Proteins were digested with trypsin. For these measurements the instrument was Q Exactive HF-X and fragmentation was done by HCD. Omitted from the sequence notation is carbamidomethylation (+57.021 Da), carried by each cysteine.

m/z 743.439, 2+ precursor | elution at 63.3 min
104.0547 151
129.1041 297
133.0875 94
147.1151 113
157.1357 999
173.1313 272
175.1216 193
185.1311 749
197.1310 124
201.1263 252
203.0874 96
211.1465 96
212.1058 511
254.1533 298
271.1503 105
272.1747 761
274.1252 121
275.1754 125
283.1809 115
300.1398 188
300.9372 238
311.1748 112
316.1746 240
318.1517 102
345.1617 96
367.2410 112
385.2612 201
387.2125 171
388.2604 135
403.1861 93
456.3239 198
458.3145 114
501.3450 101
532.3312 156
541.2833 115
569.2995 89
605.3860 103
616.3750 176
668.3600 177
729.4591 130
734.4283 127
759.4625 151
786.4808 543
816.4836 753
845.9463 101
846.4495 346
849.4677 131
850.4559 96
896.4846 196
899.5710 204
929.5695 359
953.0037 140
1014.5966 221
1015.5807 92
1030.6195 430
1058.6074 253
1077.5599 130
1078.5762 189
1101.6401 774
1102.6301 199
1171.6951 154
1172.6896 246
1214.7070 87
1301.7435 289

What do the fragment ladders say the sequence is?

Precursor m/z = 743.439, charge = 2+, neutral mass = 1484.863 Da.

The y-ion series, read from the C-terminus, with a start of 19.018 (water plus a proton):
y1 147.1151: +128.0973 = K
y2 275.1754: +128.0603 = Q
y3 388.2604: +113.0850 = L/I
y4 501.3450: +113.0846 = L/I
y5 616.3750: +115.0300 = D
y6 729.4591: +113.0841 = L/I
y7 786.4808: +57.0217 = G
y8 899.5710: +113.0902 = L/I
y9 1014.5966: +115.0256 = D
y10 1101.6401: +87.0435 = S
y11 1214.7070: +113.0669 = L/I
y12 1301.7435: +87.0365 = S
Last y -> MH+ (whole peptide): 184.13 = maybe A + L/I; order not shown

Sequence with mass gaps: [184.13]SLSDLGLDLLQK. Any L could be I.

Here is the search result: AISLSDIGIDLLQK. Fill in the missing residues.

The gap of 184.13 is AI, calculated 184.121.
The peptide's calculated mass is 1484.845 Da.

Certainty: 99%
Peak assignments:
129.1041: y1-H2O
147.1151: y1
157.1357: a2
185.1311: b2
254.1533: b3-H2O
275.1754: y2
367.2410: b4-H2O
388.2604: y3
403.1861: int. SLSD
501.3450: y4
569.2995: b6-H2O
616.3750: y5
729.4591: y6
734.4283: parent-H2O 2+
786.4808: y7
899.5710: y8
1014.5966: y9
1101.6401: y10
1214.7070: y11
1301.7435: y12
Apparently also in the isolation window: AIMAATLGNLFIPR (2+), giving y1 175.1216, y2 272.1747, b3 316.1746, y3 385.2612, b4 387.2125, y4 532.3312, y6 759.4625, y7 816.4836, y8 929.5695, y9 1030.6195, y11 1172.6896